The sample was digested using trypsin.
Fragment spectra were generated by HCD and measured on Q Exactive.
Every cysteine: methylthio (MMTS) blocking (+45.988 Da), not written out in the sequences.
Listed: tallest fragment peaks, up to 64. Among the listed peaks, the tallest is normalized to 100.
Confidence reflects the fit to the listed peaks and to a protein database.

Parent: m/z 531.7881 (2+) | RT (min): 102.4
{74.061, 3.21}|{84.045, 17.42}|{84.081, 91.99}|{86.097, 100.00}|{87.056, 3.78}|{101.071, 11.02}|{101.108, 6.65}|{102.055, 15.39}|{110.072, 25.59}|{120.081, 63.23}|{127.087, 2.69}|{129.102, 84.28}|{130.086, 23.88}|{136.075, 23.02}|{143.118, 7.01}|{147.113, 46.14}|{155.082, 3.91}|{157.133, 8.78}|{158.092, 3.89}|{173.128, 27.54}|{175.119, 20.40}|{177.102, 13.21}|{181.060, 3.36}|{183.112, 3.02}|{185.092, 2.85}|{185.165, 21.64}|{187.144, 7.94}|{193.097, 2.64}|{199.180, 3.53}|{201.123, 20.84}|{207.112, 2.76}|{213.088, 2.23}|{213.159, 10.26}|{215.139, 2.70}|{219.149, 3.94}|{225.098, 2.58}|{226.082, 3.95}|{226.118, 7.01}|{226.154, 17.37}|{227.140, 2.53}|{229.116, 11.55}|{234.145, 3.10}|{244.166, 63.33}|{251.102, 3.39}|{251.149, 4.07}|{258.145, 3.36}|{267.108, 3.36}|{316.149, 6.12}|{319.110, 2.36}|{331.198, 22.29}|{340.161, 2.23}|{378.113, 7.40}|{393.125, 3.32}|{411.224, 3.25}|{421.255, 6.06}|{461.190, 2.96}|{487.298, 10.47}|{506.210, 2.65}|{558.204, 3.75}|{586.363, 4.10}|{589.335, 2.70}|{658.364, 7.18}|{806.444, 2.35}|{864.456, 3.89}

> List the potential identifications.
KCDLISIPK
Conf.: 0.90
Other candidates: none

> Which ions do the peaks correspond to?
Imm-L/I (86.097), Imm-K-NH3 (84.081), y1-H2O (129.102), y2 (244.166), y1 (147.113), y1-NH3 (130.086), y2-H2O (226.154), internal-CDL (378.113), a1 (101.108), b3 (393.125), b4 (506.210), y2-NH3 (227.140)